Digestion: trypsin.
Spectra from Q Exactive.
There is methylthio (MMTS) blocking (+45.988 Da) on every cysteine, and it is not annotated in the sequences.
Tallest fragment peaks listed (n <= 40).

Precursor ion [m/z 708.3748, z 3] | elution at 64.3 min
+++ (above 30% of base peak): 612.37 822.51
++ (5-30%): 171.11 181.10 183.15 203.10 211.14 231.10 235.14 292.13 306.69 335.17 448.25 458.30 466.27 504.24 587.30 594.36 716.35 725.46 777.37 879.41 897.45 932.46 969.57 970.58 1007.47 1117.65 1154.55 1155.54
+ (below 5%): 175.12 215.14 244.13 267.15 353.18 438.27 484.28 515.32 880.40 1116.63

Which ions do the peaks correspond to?
* 458.30 = y4
* 515.32 = y5
* 612.37 = y6
* 306.69 = y6++
* 725.46 = y7
* 822.51 = y8
* 969.57 = y9
* 1116.63 = y10
* 231.10 = b2
* 587.30 = b5
* 716.35 = b6
* 879.41 = b7
* 1007.47 = b8
* 504.24 = b8++
* 1154.55 = b9
* 932.46 = b16++
* 594.36 = y6-H2O
* 203.10 = a2
* 183.15 = PL-CO internal
* 211.14 = PL internal
* 215.14 = TL internal
* 244.13 = DK internal
* 292.13 = YQ internal
* 353.18 = PGPT internal
* 466.27 = PGPTL internal

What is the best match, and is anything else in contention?
1. TEDKLEYQFFPLPGPTLK (prob. 99%)

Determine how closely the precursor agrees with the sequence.
Theory gives m/z 708.3735; the error is then +1.8 ppm.

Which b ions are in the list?
b2, b5, b6, b7, b8, b9 and b16.

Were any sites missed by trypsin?
1, on the C-terminal side of K4.